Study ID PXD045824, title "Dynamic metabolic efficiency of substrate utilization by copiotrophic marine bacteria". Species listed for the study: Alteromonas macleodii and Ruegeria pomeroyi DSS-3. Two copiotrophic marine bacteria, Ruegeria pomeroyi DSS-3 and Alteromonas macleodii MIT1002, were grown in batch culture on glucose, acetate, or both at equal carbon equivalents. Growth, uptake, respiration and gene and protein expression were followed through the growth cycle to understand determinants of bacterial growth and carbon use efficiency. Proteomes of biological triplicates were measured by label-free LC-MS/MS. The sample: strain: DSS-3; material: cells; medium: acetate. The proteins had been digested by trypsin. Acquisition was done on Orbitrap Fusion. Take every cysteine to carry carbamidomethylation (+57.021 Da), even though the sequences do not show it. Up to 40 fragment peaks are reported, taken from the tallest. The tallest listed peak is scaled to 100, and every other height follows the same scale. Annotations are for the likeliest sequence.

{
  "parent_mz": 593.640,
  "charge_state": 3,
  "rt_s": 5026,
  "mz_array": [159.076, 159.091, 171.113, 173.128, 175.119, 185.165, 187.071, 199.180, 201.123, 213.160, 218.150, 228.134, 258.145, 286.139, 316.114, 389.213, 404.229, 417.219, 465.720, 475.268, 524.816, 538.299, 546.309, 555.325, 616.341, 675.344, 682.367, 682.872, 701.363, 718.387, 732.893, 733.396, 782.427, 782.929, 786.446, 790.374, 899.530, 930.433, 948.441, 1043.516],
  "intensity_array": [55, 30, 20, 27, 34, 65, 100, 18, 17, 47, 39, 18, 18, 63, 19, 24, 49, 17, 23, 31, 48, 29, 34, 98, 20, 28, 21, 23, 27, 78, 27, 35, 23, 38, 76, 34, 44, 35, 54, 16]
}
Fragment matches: GT internal at 159.076, Imm-W at 159.091, LG internal at 171.113, y_2-NH3 at 201.123, y_2 at 218.150, LN internal at 228.134, DEA internal at 316.114, y_3 at 404.229, y_9-H2O^2 at 465.720, y_4 at 475.268, b_5-NH3 at 538.299, y_5 at 546.309, b_5 at 555.325, y_6 at 675.344, b_6-NH3 at 701.363, b_6 at 718.387, y_7 at 790.374, y_9-H2O at 930.433, y_9 at 948.441, y_10-H2O at 1043.516
Suggested sequence: KQLNAYLGTDEAAWAK
Chance of being right: 99%
Formula: C80H123N21O25 | Bonds covered: 9 of 15 | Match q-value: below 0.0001 | Protein's organism: Ruegeria pomeroyi | Order not fixed by the main ion series: K1-A5, G8-T9, A15-K16